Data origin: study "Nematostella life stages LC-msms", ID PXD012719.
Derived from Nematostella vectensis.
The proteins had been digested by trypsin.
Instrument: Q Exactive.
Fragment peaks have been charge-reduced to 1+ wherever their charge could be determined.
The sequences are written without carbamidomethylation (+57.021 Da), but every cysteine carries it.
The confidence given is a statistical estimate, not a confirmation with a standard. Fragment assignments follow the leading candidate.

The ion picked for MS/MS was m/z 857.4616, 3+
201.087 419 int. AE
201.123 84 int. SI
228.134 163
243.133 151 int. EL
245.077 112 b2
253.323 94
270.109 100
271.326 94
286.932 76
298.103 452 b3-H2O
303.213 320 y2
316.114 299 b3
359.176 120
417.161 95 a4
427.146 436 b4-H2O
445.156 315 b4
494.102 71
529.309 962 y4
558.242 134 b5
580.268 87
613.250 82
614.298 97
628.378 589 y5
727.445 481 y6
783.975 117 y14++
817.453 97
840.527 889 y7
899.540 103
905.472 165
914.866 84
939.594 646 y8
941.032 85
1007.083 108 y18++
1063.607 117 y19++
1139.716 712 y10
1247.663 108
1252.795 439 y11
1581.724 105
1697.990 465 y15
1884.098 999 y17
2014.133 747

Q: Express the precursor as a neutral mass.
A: 2569.363 Da = 3 × (m/z − 1.00728).

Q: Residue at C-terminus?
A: Residue: arginine (R).

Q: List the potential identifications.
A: EDAELESVMNSILSLVLVVPEKR (near certain)

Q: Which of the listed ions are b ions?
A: b2, b3, b4 and b5.